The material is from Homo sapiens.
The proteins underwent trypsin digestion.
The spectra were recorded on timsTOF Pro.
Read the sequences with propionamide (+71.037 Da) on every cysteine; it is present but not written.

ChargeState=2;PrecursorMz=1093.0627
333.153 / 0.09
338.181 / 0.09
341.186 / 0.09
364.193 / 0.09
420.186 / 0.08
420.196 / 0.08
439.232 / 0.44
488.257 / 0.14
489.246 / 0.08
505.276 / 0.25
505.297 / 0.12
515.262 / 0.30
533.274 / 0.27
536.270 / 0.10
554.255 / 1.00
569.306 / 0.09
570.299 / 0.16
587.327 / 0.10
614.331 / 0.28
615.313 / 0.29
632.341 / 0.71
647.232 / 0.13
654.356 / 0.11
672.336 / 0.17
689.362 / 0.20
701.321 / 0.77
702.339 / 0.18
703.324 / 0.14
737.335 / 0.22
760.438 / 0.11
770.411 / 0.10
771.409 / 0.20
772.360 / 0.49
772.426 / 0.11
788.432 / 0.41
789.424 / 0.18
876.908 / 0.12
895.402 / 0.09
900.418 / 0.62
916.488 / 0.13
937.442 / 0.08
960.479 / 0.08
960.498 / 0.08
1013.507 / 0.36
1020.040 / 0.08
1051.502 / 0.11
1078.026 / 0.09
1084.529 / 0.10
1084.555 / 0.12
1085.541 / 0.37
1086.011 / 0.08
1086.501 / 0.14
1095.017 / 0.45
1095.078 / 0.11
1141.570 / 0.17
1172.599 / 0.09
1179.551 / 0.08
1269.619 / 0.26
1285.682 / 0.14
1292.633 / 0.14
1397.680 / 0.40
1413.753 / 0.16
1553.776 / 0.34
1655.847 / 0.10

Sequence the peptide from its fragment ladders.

The precursor is at m/z 1093.0627, its charge is 2+, and its neutral mass is 2184.111 Da.

y series, C-terminal end first, starting from the mass of water plus a proton (19.018):
y2 338.181: +319.163 = possibly R + Y
y3 439.232: +101.051 = T
y4 554.255: +115.023 = possibly D
y5 701.321: +147.066 = F
y6 772.360: +71.039 = A
y7 900.418: +128.058 = Q
y8 1013.507: +113.089 = L/I
y9 1141.570: +128.063 = Q
y10 1269.619: +128.049 = Q
y11 1397.680: +128.061 = Q
y? 1553.776: +156.096 = possibly R, or G + V
From: last y ion; to: whole peptide (MH+); difference: 631.34 = an open gap

The b ions, taken from the N-terminus, build up from a proton (1.007):
b? 333.153: +332.146 = an open gap
b? 420.186: +87.033 = S
b? 533.274: +113.088 = L/I
b? 632.341: +99.067 = V
b? 689.362: +57.021 = G
b? 788.432: +99.070 = V
b? 916.488: +128.056 = Q
b? 1172.599: +256.111 = possibly Q + Q
b? 1285.682: +113.083 = L/I
b? 1413.753: +128.071 = Q

Putting the steps together: (332.146 Da)SLVGVQQQLQAF(115.023 Da)T(319.163 Da). This is not a full sequence. L stands for leucine or isoleucine, which have the same mass.

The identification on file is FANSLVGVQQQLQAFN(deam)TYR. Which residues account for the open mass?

FAN weighs 332.148, for the gap of 332.146.
N(deam) weighs 115.027, for the gap of 115.023.
YR weighs 319.164, for the gap of 319.163.
Peptide mass: 2184.096 Da (calculated).

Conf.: 0.99
Marked peaks: y4 554.255; y5 701.321; b6 632.341; y7 900.418; y6 772.360; y3 439.232; b8 788.432; y11 1397.680; y8 1013.507; y13 1553.776; b5-18 515.262; b6-17 615.313; b6-18 614.331; b5 533.274; y10 1269.619; a5 505.276; b7 689.362; b8-17 771.409; b7-17 672.336; y9 1141.570; b13 1413.753; b12 1285.682; b9 916.488; p-17^2 1084.555; a8 760.438; b8-18 770.411; b3 333.153; y2 338.181; b11 1172.599; b4 420.186